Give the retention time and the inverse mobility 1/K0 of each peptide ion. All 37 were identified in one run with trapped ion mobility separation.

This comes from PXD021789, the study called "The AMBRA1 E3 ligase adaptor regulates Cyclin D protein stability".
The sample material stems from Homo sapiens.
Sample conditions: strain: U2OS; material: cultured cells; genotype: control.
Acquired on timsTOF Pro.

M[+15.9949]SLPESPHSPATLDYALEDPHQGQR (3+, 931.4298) RT 26.2 min; 1/K0 = 1.028
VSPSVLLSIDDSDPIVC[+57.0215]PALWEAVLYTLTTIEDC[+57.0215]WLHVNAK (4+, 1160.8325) RT 47.2 min; 1/K0 = 1.240
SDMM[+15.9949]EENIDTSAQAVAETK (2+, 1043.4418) RT 15.6 min; 1/K0 = 1.198
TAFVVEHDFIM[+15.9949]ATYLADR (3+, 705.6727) RT 26.4 min; 1/K0 = 0.967
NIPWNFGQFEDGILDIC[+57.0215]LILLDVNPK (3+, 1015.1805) RT 47.0 min; 1/K0 = 1.203
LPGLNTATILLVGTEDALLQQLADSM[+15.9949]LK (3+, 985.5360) RT 47.0 min; 1/K0 = 1.202
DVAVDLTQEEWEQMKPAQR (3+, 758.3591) RT 34.6 min; 1/K0 = 0.912
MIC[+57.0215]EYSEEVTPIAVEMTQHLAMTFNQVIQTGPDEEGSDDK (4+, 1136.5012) RT 40.8 min; 1/K0 = 1.198
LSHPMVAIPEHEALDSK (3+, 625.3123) RT 16.6 min; 1/K0 = 0.870
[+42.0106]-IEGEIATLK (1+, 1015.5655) RT 15.8 min; 1/K0 = 1.261
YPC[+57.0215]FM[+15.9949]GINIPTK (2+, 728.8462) RT 22.7 min; 1/K0 = 1.003
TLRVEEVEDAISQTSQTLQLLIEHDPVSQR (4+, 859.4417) RT 39.6 min; 1/K0 = 1.077
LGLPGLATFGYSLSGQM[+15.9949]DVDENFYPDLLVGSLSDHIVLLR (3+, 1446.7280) RT 43.8 min; 1/K0 = 1.248
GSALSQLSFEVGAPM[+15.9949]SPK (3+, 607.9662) RT 20.4 min; 1/K0 = 0.896
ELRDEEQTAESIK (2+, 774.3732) RT 9.5 min; 1/K0 = 1.056
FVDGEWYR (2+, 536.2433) RT 16.6 min; 1/K0 = 0.870
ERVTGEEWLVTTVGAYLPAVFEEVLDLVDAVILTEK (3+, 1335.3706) RT 47.4 min; 1/K0 = 1.199
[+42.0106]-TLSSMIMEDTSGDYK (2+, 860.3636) RT 18.8 min; 1/K0 = 1.069
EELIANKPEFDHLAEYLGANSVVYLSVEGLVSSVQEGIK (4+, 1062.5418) RT 42.5 min; 1/K0 = 1.090
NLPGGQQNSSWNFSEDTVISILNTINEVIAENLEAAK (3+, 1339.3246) RT 47.2 min; 1/K0 = 1.210
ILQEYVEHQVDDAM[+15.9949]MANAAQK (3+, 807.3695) RT 19.3 min; 1/K0 = 1.058
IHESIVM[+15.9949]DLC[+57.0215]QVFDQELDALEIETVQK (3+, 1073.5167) RT 42.7 min; 1/K0 = 1.100
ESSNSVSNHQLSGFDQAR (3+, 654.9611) RT 11.3 min; 1/K0 = 0.859
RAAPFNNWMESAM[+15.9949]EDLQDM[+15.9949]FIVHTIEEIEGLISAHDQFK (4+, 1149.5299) RT 46.9 min; 1/K0 = 1.255
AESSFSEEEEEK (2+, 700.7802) RT 6.3 min; 1/K0 = 0.987
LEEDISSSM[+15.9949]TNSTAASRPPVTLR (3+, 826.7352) RT 16.2 min; 1/K0 = 0.988
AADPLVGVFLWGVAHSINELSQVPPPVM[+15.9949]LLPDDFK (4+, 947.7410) RT 47.0 min; 1/K0 = 1.121
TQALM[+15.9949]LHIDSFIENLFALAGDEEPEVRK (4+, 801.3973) RT 41.7 min; 1/K0 = 1.015
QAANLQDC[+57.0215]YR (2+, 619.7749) RT 8.2 min; 1/K0 = 0.913
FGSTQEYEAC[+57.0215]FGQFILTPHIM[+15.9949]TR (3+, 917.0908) RT 29.6 min; 1/K0 = 1.102
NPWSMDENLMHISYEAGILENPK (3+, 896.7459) RT 30.8 min; 1/K0 = 1.116
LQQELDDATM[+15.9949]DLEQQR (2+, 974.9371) RT 18.0 min; 1/K0 = 1.148
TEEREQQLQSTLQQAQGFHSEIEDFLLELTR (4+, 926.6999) RT 39.4 min; 1/K0 = 1.108
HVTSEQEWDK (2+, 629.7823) RT 4.6 min; 1/K0 = 0.930
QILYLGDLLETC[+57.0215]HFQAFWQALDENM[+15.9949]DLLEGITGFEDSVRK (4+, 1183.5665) RT 45.7 min; 1/K0 = 1.185
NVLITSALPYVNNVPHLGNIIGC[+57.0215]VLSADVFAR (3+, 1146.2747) RT 42.7 min; 1/K0 = 1.190
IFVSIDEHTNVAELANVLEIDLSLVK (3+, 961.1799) RT 42.5 min; 1/K0 = 1.069